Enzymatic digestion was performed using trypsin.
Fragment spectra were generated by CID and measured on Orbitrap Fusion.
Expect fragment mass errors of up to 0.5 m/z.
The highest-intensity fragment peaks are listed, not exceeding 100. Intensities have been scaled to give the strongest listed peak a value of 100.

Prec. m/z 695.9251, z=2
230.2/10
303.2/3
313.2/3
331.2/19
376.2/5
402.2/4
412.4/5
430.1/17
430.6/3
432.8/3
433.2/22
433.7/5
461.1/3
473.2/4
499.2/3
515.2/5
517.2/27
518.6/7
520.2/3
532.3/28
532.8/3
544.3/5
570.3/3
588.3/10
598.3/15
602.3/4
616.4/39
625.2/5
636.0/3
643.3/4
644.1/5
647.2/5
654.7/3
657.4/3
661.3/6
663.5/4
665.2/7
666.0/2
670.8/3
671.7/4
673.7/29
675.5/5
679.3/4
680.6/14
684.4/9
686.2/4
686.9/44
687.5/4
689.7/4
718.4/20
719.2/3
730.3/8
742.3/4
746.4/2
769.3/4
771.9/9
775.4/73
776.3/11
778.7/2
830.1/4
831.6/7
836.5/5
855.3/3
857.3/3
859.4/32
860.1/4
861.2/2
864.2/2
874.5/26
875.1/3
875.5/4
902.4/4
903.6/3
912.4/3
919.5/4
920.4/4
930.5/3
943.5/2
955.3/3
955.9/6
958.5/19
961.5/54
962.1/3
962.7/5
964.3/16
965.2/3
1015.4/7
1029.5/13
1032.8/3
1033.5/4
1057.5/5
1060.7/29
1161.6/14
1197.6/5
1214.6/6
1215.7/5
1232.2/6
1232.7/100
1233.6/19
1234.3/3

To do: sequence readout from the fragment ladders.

The precursor ion at m/z 695.9251 carries charge 2+, so its neutral mass is 1389.836 Da.

y ladder (C-terminus first), start = water + proton (19.018):
y1 376.2: +357.2 = K(+229.16)
y2 433.2: +57.0 = G
y3 532.3: +99.1 = V
y4 661.3: +129.0 = E
y5 718.4: +57.1 = G
y6 775.4: +57.0 = G
y7 874.5: +99.1 = V
y8 961.5: +87.0 = S
y9 1060.7: +99.2 = V
Intact peptide (MH+) less the final y ion: 330.1 = T with the terminal +229.16

b ladder, read from the N-terminal end, beginning with a proton (1.007):
b1 331.2: +330.2 = T with the terminal +229.16
b2 430.1: +98.9 = V
b3 517.2: +87.1 = S
b4 616.4: +99.2 = V
b? 730.3: +113.9 = a gap consistent with N, or G + G
b? 859.4: +129.1 = E
b? 958.5: +99.1 = V
b? 1015.4: +56.9 = G
Spacing between the final b ion and MH+ minus water: 357.4 = K(+229.16)

Record: peptide (tmt)-TVSVGGEVGK(tmt), matched; mass 1389.823 Da, calculated.

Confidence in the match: 0.99
Fragment ions:
  303.2 a1
  331.2 b1
  376.2 y1
  402.2 a2
  430.1 b2
  433.2 y2
  499.2 b3-H2O
  517.2 b3
  532.3 y3
  588.3 a4
  598.3 b4-H2O
  616.4 b4
  661.3 y4
  686.9 precursor-H2O^2
  718.4 y5
  719.2 y5+i
  730.3 b6
  775.4 y6
  776.3 y6+i
  859.4 b7
  874.5 y7
  930.5 a8
  943.5 y8-H2O
  958.5 b8
  961.5 y8
  1015.4 b9
  1060.7 y9